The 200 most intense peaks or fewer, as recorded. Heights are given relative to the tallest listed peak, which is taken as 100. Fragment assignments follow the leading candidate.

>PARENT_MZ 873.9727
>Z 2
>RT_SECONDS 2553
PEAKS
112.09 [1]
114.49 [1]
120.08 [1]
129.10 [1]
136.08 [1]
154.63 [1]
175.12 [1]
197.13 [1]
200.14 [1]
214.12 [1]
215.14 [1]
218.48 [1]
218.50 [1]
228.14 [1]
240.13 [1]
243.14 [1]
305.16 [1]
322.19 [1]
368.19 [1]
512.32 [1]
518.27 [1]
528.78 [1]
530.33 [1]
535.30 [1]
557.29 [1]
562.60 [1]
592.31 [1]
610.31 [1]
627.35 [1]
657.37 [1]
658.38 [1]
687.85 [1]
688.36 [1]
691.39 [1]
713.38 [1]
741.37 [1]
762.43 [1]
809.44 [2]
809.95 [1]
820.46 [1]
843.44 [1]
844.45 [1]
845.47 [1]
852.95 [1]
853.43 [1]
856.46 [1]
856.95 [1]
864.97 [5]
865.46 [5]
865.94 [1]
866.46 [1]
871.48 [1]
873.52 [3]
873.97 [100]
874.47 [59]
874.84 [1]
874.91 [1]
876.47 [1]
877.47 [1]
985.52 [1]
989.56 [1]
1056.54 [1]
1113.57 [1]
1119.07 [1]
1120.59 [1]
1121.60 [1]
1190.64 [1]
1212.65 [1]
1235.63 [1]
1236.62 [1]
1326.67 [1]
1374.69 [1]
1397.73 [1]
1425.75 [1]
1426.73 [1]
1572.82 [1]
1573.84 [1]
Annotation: y1 +R = 175.12, y2 +F = 322.19, y4 +NV = 535.30, y6 +GV = 691.39, y7 +A = 762.43, y8 +N = 876.47, y9 +I = 989.56, y10 +M = 1120.59, y11 +D = 1235.63, y14(2+) +ILR = 809.44, b2 +EI = 243.14, b4 +LR = 512.32, b5 +D = 627.35, b7 +MI = 871.48, b8 +N = 985.52, b9 +A = 1056.54, b9(2+) = 528.78, b10 +G = 1113.57, b10(2+) = 557.29, b11 +V = 1212.65, b12 +N = 1326.67, b13 +V = 1425.75, b13(2+) = 713.38, b14 +F = 1572.82, y2-17 = 305.16, y4-17 = 518.27, y12-17 = 1374.69, y12-17(2+) = 687.85, b5-17 = 610.31, b6-17 = 741.37, a2 = 215.14, parent-18(2+) = 864.97, parent(2+) = 873.97, IN-28 internal = 200.14, VN internal = 214.12, IN internal = 228.14, immonium R-17 = 112.09, immonium F = 120.08, y14(2+) 13C = 809.95, parent-18(2+) 13C = 865.46, parent(2+) 13C = 874.47, y8 13C = 877.47, y10 13C = 1121.60, y11 13C = 1236.62
Putative peptide: EILRDMINAGVNVFR
Probability correct: 0.99
Next best: -
PTMs: none | Mass error: +3.5 ppm | Bond coverage: 13 of 14 | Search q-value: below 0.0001 | From protein: Pyruvate kinase (Celly_1256, F0RGQ5) | Neutral mass: 1745.931 Da | Stretches of unproven order: L3-R4

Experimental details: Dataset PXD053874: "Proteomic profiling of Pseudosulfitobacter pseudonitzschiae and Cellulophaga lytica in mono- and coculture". Organisms in this study: Cellulophaga lytica and Pseudosulfitobacter pseudonitzschiae. Conditions of this sample: material: cells from agar colonies; medium: RMAR agar (1.2% agar). Proteolysis was carried out with trypsin. Mass spectrometer Orbitrap Exploris 480, fragmentation HCD.